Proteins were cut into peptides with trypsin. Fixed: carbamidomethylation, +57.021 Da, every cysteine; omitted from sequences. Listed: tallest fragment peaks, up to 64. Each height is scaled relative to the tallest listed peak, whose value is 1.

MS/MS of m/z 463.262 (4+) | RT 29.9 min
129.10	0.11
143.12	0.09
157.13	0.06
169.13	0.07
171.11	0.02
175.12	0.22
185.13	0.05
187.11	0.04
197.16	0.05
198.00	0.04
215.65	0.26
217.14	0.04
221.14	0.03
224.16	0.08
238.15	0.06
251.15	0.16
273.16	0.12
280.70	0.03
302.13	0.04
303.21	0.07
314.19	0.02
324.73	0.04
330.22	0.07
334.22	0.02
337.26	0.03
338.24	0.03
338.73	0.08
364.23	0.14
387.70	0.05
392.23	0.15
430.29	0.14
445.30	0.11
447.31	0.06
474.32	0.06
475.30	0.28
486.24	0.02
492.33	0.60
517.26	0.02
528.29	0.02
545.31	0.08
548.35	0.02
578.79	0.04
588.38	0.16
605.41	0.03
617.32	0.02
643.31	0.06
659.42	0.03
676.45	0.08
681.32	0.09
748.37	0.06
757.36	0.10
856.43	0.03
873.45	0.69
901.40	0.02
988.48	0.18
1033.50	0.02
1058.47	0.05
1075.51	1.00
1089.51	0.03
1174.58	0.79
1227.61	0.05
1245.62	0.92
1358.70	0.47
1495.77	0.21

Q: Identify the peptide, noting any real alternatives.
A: KLLHLAVSDVNDDVRR
Est. probability: 99%

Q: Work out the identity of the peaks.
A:
- y1, 175.12
- y3, 430.29
- y3 2+, 215.65
- y4, 545.31
- y4 2+, 273.16
- y6 2+, 387.70
- y7, 873.45
- y8, 988.48
- y9, 1075.51
- y10, 1174.58
- y11, 1245.62
- y12, 1358.70
- y13, 1495.77
- b4, 492.33
- b5, 605.41
- b5 2+, 303.21
- b6, 676.45
- b6 2+, 338.73
- y2-NH3, 314.19
- y4-NH3, 528.29
- y5-NH3, 643.31
- y6-NH3, 757.36
- y7-NH3, 856.43
- y10-H2O 2+, 578.79
- y11-H2O, 1227.61
- b3-H2O, 337.26
- b3-NH3, 338.24
- b3-H2O 2+, 169.13
- b4-H2O, 474.32
- b4-NH3, 475.30
- b4-NH3 2+, 238.15
- b5-NH3, 588.38
- b6-NH3, 659.42
- b6-NH3 2+, 330.22
- int. AV-CO, 143.12
- int. LA-CO, 157.13
- int. AV, 171.11
- int. LA, 185.13
- int. VS, 187.11
- int. LH, 251.15
- int. VSD, 302.13
- int. LLH, 364.23